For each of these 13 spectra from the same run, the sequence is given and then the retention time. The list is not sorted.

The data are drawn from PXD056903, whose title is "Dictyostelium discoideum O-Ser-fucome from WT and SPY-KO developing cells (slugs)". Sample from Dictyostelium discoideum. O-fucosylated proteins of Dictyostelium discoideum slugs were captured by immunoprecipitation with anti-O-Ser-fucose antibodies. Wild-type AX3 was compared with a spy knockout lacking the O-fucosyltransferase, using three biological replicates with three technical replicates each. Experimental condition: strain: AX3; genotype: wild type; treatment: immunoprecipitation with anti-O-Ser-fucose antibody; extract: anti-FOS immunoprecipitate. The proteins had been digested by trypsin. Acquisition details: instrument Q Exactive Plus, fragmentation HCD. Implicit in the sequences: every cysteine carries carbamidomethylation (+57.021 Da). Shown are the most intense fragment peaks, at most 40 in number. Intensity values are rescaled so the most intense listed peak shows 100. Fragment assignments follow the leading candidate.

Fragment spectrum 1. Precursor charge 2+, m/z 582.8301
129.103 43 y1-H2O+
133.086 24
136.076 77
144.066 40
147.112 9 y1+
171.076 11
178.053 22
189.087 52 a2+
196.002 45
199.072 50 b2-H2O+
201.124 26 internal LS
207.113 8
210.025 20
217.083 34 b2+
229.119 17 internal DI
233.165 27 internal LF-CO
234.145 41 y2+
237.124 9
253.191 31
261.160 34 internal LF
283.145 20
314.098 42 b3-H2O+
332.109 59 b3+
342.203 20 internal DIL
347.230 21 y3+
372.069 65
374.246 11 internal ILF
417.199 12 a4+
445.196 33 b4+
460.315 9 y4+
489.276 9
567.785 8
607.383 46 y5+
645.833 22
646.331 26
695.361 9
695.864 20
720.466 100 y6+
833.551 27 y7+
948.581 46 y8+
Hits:
1) DTDILFLLSK, probability 99%
RT (min): 52.8

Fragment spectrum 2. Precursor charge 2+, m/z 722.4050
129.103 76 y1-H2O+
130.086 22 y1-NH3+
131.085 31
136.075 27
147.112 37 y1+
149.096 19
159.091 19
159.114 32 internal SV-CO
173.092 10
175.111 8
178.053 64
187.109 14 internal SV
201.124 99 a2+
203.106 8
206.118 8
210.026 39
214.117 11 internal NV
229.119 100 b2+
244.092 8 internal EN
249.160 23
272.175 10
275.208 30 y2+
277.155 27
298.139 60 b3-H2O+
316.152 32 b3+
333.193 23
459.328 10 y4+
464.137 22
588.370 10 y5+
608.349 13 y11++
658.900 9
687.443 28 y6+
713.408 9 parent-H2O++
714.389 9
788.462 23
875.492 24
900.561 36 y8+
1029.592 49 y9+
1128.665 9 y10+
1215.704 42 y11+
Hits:
1) VESVENVVEALKK, probability 99%
RT (min): 35.9

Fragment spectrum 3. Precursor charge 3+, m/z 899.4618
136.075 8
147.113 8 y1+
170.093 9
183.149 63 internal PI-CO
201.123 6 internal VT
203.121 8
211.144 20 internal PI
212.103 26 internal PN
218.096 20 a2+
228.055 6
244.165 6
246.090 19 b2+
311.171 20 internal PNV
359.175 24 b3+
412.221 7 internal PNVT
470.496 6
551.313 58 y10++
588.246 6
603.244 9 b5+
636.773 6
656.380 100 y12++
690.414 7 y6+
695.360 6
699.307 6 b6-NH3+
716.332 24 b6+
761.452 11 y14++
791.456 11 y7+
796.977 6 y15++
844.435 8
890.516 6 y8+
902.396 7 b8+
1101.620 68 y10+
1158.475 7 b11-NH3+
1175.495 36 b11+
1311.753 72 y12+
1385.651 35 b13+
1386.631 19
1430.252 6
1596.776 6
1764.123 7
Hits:
1) NMIEDIGESDAPIPLPNVTSTILEK, probability 99%
RT (min): 53.9

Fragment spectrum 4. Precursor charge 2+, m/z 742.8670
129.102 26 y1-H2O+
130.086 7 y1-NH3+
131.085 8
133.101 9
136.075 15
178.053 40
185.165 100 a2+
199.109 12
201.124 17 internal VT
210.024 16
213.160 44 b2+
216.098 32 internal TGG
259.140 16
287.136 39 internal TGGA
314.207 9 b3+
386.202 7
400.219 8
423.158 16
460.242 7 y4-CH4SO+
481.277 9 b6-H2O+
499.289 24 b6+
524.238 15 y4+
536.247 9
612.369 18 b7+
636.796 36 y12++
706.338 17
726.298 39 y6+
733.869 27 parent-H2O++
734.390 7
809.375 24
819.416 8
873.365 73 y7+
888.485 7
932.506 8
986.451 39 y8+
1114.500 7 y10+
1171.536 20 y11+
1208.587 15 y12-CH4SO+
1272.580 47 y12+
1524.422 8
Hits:
1) IVTGGAIFSDTM(+15.99)EK, probability 99%
RT (min): 35.6

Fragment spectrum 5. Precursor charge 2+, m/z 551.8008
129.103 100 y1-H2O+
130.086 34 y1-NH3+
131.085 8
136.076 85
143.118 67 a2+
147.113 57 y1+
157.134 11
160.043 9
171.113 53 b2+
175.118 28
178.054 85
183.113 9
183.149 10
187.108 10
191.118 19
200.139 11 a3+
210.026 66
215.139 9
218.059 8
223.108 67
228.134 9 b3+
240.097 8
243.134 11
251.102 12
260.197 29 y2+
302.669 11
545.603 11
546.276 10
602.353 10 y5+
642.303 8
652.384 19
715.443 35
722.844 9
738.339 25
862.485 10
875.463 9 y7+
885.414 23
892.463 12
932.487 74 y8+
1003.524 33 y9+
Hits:
1) VAGCIENVLK, probability 99%
RT (min): 30.5

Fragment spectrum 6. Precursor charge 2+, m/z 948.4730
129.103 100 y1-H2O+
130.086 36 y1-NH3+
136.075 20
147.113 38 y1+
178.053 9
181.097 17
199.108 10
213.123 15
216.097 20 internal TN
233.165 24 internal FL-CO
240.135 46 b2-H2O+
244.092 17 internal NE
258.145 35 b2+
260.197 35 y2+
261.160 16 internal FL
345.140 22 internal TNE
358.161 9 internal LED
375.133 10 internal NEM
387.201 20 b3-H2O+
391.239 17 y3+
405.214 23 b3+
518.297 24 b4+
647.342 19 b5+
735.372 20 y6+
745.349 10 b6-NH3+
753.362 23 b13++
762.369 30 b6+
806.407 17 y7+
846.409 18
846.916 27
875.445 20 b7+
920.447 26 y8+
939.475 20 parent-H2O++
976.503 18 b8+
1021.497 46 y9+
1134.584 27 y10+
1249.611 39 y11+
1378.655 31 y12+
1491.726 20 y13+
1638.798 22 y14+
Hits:
1) KEFLEDLTNATNEMIK, probability 98%
RT (min): 43.6

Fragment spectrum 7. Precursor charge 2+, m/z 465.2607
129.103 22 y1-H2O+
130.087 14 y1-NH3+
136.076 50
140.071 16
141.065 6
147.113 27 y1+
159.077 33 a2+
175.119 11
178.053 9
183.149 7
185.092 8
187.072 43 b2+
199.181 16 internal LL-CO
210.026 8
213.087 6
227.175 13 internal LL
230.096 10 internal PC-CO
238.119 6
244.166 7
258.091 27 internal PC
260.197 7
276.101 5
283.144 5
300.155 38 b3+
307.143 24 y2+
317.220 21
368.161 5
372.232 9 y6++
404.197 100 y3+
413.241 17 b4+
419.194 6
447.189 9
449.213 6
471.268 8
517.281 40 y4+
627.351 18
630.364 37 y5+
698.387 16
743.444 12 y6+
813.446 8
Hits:
1) DALLIPCK, probability 99%
RT (min): 31.3

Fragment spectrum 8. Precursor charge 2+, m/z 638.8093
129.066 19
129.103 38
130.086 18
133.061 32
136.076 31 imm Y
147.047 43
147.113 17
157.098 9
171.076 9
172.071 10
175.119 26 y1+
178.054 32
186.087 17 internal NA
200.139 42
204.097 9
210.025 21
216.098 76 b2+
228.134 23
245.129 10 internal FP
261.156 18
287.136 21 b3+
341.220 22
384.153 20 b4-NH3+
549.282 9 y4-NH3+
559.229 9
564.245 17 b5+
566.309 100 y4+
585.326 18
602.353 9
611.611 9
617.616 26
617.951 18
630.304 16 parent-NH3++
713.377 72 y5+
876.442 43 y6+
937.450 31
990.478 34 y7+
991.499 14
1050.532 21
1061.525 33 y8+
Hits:
1) TNANYFPFFR, probability 99%
RT (min): 45.2

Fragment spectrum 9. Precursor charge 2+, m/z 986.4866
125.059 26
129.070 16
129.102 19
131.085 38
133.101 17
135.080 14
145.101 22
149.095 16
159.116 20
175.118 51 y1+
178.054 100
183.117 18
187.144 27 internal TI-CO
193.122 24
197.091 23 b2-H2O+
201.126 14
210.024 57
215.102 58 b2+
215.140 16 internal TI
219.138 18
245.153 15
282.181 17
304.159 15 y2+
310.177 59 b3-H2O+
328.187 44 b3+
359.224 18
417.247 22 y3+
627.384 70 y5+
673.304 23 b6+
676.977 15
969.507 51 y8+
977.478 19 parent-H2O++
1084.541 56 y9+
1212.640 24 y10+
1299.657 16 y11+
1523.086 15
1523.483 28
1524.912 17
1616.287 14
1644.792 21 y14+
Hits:
1) (+42.01)-ATIEDTSKDNNNPILER, probability 99%
RT (min): 33.1

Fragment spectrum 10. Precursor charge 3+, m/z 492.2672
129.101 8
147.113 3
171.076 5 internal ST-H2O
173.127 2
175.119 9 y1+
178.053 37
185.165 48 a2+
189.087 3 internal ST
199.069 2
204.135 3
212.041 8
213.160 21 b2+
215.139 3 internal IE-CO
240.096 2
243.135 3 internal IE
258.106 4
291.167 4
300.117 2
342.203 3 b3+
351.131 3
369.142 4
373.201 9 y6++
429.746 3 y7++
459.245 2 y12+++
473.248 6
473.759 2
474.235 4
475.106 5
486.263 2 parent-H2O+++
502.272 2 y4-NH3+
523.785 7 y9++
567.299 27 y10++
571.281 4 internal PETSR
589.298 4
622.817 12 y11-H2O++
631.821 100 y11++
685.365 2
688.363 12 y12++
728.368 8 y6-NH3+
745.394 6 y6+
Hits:
1) VIESTSLPETSRR, probability 99%
RT (min): 21.3

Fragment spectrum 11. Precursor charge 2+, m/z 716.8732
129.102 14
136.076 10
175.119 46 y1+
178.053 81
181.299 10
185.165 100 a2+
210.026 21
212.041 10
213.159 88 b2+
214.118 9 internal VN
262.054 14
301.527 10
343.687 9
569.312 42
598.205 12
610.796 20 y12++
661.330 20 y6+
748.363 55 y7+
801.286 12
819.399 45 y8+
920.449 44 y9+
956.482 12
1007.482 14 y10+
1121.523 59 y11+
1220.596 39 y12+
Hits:
1) VIVNSTASGSLNDR, probability 99%
RT (min): 23.4

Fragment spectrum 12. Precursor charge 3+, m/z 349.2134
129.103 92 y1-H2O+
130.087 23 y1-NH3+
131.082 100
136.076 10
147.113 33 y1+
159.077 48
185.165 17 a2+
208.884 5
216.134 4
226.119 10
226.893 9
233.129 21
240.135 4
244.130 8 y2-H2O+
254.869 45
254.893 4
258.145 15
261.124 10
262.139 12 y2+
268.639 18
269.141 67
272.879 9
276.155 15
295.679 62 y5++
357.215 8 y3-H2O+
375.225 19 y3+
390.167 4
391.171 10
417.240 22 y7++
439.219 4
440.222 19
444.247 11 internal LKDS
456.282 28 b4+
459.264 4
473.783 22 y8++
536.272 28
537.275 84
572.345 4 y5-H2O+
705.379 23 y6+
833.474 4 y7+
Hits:
1) VLKDSKLDK, probability 99%
RT (min): 11.2

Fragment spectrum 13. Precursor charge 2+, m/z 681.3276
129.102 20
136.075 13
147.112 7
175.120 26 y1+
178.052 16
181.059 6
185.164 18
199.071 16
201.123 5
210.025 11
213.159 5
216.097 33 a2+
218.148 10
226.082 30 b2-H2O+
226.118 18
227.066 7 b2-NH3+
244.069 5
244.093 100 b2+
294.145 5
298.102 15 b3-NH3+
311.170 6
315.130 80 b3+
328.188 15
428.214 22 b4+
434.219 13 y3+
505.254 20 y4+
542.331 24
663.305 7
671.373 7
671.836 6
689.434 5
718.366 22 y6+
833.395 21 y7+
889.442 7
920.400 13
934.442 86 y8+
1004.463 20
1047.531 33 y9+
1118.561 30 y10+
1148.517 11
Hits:
1) NEAITDNVAQMR, probability 99%
RT (min): 27.3